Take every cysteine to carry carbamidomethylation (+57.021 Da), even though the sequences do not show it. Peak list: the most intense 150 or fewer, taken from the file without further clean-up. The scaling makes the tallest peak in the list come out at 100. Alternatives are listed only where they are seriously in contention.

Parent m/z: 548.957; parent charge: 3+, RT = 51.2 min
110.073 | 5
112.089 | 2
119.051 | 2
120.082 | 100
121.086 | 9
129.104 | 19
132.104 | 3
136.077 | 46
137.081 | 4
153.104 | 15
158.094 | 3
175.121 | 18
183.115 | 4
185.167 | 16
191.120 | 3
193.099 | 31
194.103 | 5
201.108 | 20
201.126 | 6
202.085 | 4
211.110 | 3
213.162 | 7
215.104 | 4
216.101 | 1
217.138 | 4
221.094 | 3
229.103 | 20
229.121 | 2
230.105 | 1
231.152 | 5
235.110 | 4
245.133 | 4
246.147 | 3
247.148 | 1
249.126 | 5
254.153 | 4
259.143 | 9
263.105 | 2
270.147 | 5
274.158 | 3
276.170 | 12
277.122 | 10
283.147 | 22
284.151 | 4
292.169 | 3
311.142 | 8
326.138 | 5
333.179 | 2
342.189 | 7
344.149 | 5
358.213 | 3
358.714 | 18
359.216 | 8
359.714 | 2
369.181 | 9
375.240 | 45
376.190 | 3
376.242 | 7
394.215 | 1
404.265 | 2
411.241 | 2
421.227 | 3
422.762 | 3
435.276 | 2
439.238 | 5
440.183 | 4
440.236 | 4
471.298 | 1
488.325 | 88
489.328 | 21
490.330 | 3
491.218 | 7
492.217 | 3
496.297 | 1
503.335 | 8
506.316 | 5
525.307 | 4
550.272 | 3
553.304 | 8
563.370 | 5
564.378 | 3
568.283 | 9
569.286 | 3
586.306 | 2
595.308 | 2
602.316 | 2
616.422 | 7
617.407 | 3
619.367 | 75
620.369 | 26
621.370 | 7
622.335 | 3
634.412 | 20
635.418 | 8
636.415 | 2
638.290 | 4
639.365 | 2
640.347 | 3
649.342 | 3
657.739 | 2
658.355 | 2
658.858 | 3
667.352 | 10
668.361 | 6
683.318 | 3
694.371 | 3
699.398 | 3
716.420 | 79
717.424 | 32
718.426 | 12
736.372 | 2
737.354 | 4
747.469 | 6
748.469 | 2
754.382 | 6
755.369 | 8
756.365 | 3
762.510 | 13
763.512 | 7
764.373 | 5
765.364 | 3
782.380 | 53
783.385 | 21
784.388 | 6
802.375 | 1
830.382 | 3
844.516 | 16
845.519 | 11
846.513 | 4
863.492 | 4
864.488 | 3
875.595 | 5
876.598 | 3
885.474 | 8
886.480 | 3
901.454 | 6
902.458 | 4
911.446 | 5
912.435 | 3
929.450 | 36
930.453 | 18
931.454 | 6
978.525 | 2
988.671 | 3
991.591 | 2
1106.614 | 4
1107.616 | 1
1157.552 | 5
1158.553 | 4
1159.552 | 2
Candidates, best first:
- KYFEVDFPMIVTR, 0.99
Mods: none
Elemental formula: C78H117N17O20S
Theoretical neutral mass: 1643.8382 Da
Explained intensity: 74%
Cleavages seen: 11 of 12
Protein match: Leucine carboxyl methyltransferase 1 (LCMT1, Q9UIC8)
Neutral mass: 1643.849 Da
Matched peaks:
* 120.082 = imm(F)
* 488.325 = y(4)
* 716.420 = y(6)
* 619.367 = y(5)
* 782.380 = b(6)
* 136.077 = imm(Y)
* 375.240 = y(3)
* 929.450 = b(7)
* 717.424 = y(6) iso1
* 620.369 = y(5) iso1
* 283.147 = internal YF-CO
* 489.328 = y(4) iso1
* 783.385 = b(6) iso1
* 201.108 = internal PM-CO
* 229.103 = internal PM
* 175.121 = y(1)
* 930.453 = b(7) iso1
* 358.714 = y(6)++
* 185.167 = internal IV-CO
* 276.170 = y(2)
* 718.426 = y(6) iso2
* 277.122 = internal FE
* 667.352 = b(5)
* 259.143 = y(2)-NH3
* 568.283 = b(4)
* 121.086 = imm(F) iso1
* 311.142 = internal YF
* 359.216 = y(6)++ iso1
* 621.370 = y(5) iso2
* 376.242 = y(3) iso1
* 491.218 = internal FEVD
* 213.162 = internal IV
* 342.189 = internal PMI
* 201.126 = internal VT
* 784.388 = b(6) iso2
* 901.454 = a(7)
* 754.382 = a(6)
* 931.454 = b(7) iso2
* 668.361 = b(5) iso1
* 326.138 = internal EVD-H2O
* 764.373 = b(6)-H2O
* 344.149 = internal EVD
* 1157.552 = b(9)
* 249.126 = internal FE-CO
* 911.446 = b(7)-H2O
* 439.238 = b(3)
* 863.492 = y(7)
* 235.110 = internal DF-CO
* 245.133 = internal FP
* 215.104 = internal VD
* 217.138 = internal FP-CO
* 137.081 = imm(Y) iso1
* 902.458 = a(7) iso1
* 284.151 = internal YF-CO iso1
* 183.115 = internal VT-H2O
* 1158.553 = b(9) iso1
* 292.169 = b(2)
* 649.342 = b(5)-H2O
* 569.286 = b(4) iso1
* 158.094 = y(1)-NH3
* 358.213 = y(3)-NH3
* 421.227 = b(3)-H2O
* 376.190 = internal FEV
* 699.398 = y(6)-NH3
* 490.330 = y(4) iso2
* 211.110 = internal EV-H2O
* 864.488 = y(7) iso1
* 274.158 = b(2)-H2O
* 595.308 = y(10)-NH3++
* 978.525 = y(8)
* 112.089 = imm(R-NH3)
* 263.105 = internal DF
* 411.241 = a(3)
* 359.714 = y(6)++ iso2
* 229.121 = internal EV
* 1159.552 = b(9) iso2
* 230.105 = internal PM iso1
* 471.298 = y(4)-NH3
Likely co-fragmented peptide: GYFARVHGVSQLIKAFLRK, charge 4, m/z 548.33; its peaks: b(2) 221.094, y(4) 563.370, y(5) 634.412, b(6) 694.371, y(6) 762.510, y(7) 875.595

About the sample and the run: Sample origin: Homo sapiens. Fragmentation was done with HCD.